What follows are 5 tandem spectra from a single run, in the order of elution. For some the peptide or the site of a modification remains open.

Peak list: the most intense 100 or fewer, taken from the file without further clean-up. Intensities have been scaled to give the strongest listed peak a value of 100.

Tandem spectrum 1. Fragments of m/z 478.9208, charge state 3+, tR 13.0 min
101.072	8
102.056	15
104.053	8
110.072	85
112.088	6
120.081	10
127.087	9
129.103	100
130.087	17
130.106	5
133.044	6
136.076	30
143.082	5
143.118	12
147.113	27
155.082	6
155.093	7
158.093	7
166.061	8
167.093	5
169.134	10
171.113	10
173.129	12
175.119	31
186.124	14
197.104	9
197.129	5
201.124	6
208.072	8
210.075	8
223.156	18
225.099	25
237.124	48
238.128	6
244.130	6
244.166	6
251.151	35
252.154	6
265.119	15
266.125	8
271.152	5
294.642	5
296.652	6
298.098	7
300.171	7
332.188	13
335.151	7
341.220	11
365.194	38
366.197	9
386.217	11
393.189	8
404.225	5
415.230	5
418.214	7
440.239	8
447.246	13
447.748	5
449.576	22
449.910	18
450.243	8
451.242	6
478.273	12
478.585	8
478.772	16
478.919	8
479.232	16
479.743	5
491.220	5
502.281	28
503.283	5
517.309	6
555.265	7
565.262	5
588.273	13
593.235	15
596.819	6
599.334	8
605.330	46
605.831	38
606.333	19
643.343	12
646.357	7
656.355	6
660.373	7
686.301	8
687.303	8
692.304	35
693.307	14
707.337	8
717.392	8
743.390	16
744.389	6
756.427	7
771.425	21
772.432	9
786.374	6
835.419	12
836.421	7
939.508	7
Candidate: SHNRPVSGPPVMR selected as M+1 (confident, 99%)
Peak annotations:
| m/z | ion |
|---|---|
| 175.119 | y1 |
| 502.281 | y4 |
| 599.334 | y5 |
| 300.171 | y5++ |
| 656.355 | y6 |
| 743.390 | y7 |
| 939.508 | y9 |
| 605.330 | y11++ |
| 449.576 | y12+++ |
| 225.099 | b2 |
| 296.652 | b5++ |
| 835.419 | b8 |
| 418.214 | b8++ |
| 158.093 | y1-NH3 |
| 596.819 | y11-NH3++ |
| 197.104 | a2 |
| 478.585 | p+++ |
| 244.130 | int VSG |
| 104.053 | Imm-M |
| 110.072 | Imm-H |
| 112.088 | Imm-R-NH3 |
| 449.910 | y12+++ isotope |
| 450.243 | y12+++ 2nd isotope |
| 478.919 | p+++ isotope |
| 503.283 | y4 isotope |
| 605.831 | y11++ isotope |
| 606.333 | y11++ 2nd isotope |
| 744.389 | y7 isotope |
| 836.421 | b8 isotope |

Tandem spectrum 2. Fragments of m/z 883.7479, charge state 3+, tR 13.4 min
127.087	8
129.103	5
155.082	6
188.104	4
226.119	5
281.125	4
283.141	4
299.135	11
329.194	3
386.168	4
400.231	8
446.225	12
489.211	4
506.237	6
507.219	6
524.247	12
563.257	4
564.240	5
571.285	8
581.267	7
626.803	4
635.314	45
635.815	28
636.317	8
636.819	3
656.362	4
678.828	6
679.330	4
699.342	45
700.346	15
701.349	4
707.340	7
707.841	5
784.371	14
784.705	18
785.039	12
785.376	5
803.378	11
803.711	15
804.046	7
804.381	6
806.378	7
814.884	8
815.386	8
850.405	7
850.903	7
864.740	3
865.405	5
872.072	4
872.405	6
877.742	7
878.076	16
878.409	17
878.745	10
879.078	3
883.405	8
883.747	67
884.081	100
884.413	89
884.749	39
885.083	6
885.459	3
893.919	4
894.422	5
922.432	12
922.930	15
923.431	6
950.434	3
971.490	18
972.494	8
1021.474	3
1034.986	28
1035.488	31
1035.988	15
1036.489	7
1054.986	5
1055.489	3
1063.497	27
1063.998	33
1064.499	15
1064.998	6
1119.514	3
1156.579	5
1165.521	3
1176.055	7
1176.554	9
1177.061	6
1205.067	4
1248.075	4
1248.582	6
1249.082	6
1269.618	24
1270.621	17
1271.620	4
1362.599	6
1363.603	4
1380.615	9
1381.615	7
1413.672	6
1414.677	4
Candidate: GP(ox)AGPQGPQGSAGSAGSP(ox)GQSGKP(ox)GEAGPR (unlikely, 35%) or GPAGP(ox)QGPQGSAGSAGSP(ox)GQSGKP(ox)GEAGPR (unlikely, 10%) or P(ox)GAGPQGPQGSAGSAGSP(ox)GQSGKP(ox)GEAGPR (unlikely, 5%) or something unlisted (possible, 50%)
Peak annotations (top candidate):
| m/z | ion |
|---|---|
| 329.194 | y3 |
| 400.231 | y4 |
| 699.342 | y7 |
| 971.490 | y10 |
| 1156.579 | y12 |
| 1269.618 | y13 |
| 635.314 | y13++ |
| 678.828 | y14++ |
| 1413.672 | y15 |
| 707.340 | y15++ |
| 814.884 | y18++ |
| 850.405 | y19++ |
| 893.919 | y20++ |
| 922.432 | y21++ |
| 1034.986 | y23++ |
| 1063.497 | y24++ |
| 1176.055 | y26++ |
| 803.378 | y27+++ |
| 864.740 | y29+++ |
| 299.135 | b4 |
| 524.247 | b6 |
| 581.267 | b7 |
| 806.378 | b9 |
| 950.434 | b11 |
| 1021.474 | b12 |
| 1165.521 | b14 |
| 1380.615 | b17 |
| 626.803 | y13-NH3++ |
| 1054.986 | y24-NH3++ |
| 281.125 | b4-H2O |
| 506.237 | b6-H2O |
| 507.219 | b6-NH3 |
| 563.257 | b7-H2O |
| 564.240 | b7-NH3 |
| 1362.599 | b17-H2O |
| 877.742 | p-H2O+++ |
| 878.076 | p-NH3+++ |
| 883.747 | p+++ |
| 127.087 | int GP-CO |
| 155.082 | int GP |
| 226.119 | int PQ |
| 283.141 | int GPQ |
| 386.168 | int SP(ox)GQ |
| 571.285 | int P(ox)GQSGK |
| 635.815 | y13++ isotope |
| 636.317 | y13++ 2nd isotope |
| 636.819 | y13++ 3rd isotope |
| 679.330 | y14++ isotope |
| 700.346 | y7 isotope |
| 701.349 | y7 2nd isotope |
| 707.841 | y15++ isotope |
| 803.711 | y27+++ isotope |
| 804.046 | y27+++ 2nd isotope |
| 804.381 | y27+++ 3rd isotope |
| 815.386 | y18++ isotope |
| 850.903 | y19++ isotope |
| 878.409 | p-NH3+++ isotope |
| 878.745 | p-NH3+++ 2nd isotope |
| 879.078 | p-NH3+++ 3rd isotope |
| 884.081 | p+++ isotope |
| 884.413 | p+++ 2nd isotope |
| 884.749 | p+++ 3rd isotope |
| 894.422 | y20++ isotope |
| 922.930 | y21++ isotope |
| 923.431 | y21++ 2nd isotope |
| 972.494 | y10 isotope |
| 1035.488 | y23++ isotope |
| 1035.988 | y23++ 2nd isotope |
| 1036.489 | y23++ 3rd isotope |
| 1055.489 | y24-NH3++ isotope |
| 1063.998 | y24++ isotope |
| 1064.499 | y24++ 2nd isotope |
| 1064.998 | y24++ 3rd isotope |
| 1176.554 | y26++ isotope |
| 1177.061 | y26++ 2nd isotope |
| 1270.621 | y13 isotope |
| 1271.620 | y13 2nd isotope |
| 1363.603 | b17-H2O isotope |
| 1381.615 | b17 isotope |
| 1414.677 | y15 isotope |

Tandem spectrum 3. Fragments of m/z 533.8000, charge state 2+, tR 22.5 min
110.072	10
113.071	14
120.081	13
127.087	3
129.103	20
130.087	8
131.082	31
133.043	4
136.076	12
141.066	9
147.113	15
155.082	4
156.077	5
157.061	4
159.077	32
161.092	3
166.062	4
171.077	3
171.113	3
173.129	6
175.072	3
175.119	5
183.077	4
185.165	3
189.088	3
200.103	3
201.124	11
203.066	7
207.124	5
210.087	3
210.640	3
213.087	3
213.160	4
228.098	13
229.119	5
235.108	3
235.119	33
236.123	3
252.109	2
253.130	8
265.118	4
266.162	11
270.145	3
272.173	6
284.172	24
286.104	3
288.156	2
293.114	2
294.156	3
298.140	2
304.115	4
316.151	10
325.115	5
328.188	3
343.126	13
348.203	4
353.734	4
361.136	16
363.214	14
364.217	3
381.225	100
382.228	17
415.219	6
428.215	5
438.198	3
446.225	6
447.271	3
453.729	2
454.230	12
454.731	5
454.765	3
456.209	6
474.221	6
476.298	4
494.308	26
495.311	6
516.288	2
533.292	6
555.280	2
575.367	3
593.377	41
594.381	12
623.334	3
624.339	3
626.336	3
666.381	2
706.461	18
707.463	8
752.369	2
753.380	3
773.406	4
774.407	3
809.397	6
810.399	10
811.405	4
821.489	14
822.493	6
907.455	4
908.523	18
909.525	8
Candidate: GTSDIVLPHK (confident, 99%)
Peak annotations:
| m/z | ion |
|---|---|
| 147.113 | y1 |
| 284.172 | y2 |
| 381.225 | y3 |
| 494.308 | y4 |
| 593.377 | y5 |
| 706.461 | y6 |
| 353.734 | y6++ |
| 821.489 | y7 |
| 908.523 | y8 |
| 454.765 | y8++ |
| 159.077 | b2 |
| 361.136 | b4 |
| 474.221 | b5 |
| 129.103 | y1-H2O |
| 130.087 | y1-NH3 |
| 266.162 | y2-H2O |
| 363.214 | y3-H2O |
| 476.298 | y4-H2O |
| 141.066 | b2-H2O |
| 228.098 | b3-H2O |
| 343.126 | b4-H2O |
| 456.209 | b5-H2O |
| 555.280 | b6-H2O |
| 131.082 | a2 |
| 446.225 | a5 |
| 161.092 | int TS-CO |
| 171.077 | int TS-H2O |
| 175.072 | int SD-CO |
| 185.165 | int IV-CO |
| 189.088 | int TS |
| 201.124 | int DI-CO |
| 203.066 | int SD |
| 207.124 | int PH-CO |
| 213.160 | int IV |
| 229.119 | int DI |
| 235.119 | int PH |
| 286.104 | int TSD-H2O |
| 298.140 | int SDI-H2O |
| 304.115 | int TSD |
| 316.151 | int SDI |
| 328.188 | int DIV |
| 348.203 | int LPH |
| 415.219 | int SDIV |
| 447.271 | int VLPH |
| 110.072 | Imm-H |
| 236.123 | int PH isotope |
| 364.217 | y3-H2O isotope |
| 382.228 | y3 isotope |
| 495.311 | y4 isotope |
| 594.381 | y5 isotope |
| 707.463 | y6 isotope |
| 822.493 | y7 isotope |
| 909.525 | y8 isotope |

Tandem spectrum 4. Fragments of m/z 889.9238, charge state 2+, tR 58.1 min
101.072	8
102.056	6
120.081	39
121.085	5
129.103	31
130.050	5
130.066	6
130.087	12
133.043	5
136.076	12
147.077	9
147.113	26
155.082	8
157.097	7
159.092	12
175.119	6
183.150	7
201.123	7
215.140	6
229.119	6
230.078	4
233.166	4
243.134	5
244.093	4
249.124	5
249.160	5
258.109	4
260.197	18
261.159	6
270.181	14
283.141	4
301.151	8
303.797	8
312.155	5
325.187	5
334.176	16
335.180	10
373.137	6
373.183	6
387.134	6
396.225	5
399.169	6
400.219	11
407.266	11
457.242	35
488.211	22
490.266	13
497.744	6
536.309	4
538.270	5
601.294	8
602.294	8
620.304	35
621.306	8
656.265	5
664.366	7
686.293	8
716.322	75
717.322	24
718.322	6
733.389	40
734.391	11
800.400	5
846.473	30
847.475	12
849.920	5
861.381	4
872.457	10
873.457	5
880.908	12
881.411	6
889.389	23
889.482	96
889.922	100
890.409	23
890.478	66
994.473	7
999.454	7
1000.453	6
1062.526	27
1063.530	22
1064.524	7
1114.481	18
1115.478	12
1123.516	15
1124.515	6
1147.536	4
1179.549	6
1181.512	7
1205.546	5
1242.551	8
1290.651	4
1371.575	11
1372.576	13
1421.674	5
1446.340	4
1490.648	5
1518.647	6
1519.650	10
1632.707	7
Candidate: RTDDIDPWDQEFLK selected as M+1 (confident, 99%)
Peak annotations:
| m/z | ion |
|---|---|
| 147.113 | y1 |
| 260.197 | y2 |
| 407.266 | y3 |
| 536.309 | y4 |
| 664.366 | y5 |
| 1062.526 | y8 |
| 373.183 | b3 |
| 488.211 | b4 |
| 601.294 | b5 |
| 716.322 | b6 |
| 999.454 | b8 |
| 1114.481 | b9 |
| 1242.551 | b10 |
| 1371.575 | b11 |
| 686.293 | b11++ |
| 1518.647 | b12 |
| 129.103 | y1-H2O |
| 130.087 | y1-NH3 |
| 1490.648 | a12 |
| 880.908 | p-NH3++ |
| 373.137 | int DQE |
| 399.169 | int DPW |
| 656.265 | int PWDQE |
| 101.072 | Imm-Q |
| 102.056 | Imm-E |
| 120.081 | Imm-F |
| 159.092 | Imm-W |
| 121.085 | Imm-F isotope |
| 602.294 | b5 isotope |
| 717.322 | b6 isotope |
| 718.322 | b6 2nd isotope |
| 881.411 | p-NH3++ isotope |
| 1000.453 | b8 isotope |
| 1063.530 | y8 isotope |
| 1064.524 | y8 2nd isotope |
| 1115.478 | b9 isotope |
| 1372.576 | b11 isotope |
| 1519.650 | b12 isotope |

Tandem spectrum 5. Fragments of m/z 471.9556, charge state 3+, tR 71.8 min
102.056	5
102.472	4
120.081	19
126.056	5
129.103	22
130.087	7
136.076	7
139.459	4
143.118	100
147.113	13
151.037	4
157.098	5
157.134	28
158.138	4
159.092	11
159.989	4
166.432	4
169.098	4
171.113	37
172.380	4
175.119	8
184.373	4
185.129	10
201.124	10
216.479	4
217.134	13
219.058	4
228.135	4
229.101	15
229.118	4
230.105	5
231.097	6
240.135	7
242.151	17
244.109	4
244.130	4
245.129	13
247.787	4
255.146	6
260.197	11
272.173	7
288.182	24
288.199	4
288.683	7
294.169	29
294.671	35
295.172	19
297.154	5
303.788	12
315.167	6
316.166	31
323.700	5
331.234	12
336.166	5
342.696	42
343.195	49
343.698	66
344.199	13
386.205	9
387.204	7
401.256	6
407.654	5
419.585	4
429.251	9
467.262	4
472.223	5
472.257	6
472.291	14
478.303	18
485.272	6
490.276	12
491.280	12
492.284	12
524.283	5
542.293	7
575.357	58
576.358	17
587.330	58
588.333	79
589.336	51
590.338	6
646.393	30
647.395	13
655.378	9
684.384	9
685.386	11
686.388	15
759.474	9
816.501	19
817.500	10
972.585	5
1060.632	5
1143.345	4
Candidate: GIAISGVGLAPFALK (confident, 99%)
Peak annotations:
| m/z | ion |
|---|---|
| 147.113 | y1 |
| 260.197 | y2 |
| 331.234 | y3 |
| 478.303 | y4 |
| 575.357 | y5 |
| 288.182 | y5++ |
| 646.393 | y6 |
| 323.700 | y6++ |
| 759.474 | y7 |
| 816.501 | y8 |
| 972.585 | y10 |
| 171.113 | b2 |
| 242.151 | b3 |
| 655.378 | b8 |
| 129.103 | y1-H2O |
| 130.087 | y1-NH3 |
| 143.118 | a2 |
| 244.130 | int SGV |
| 316.166 | int APF |
| 387.204 | int APFA |
| 429.251 | int LAPF |
| 120.081 | Imm-F |
| 288.683 | y5++ isotope |
| 576.358 | y5 isotope |
| 647.395 | y6 isotope |
| 817.500 | y8 isotope |

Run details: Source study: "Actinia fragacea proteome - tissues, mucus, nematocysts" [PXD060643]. Sample source (organism): Actinia fragacea. Conditions of this sample: extract: SDT buffer protein extract, trypsin digest. The proteins underwent trypsin digestion. Acquisition: HCD on Q Exactive HF.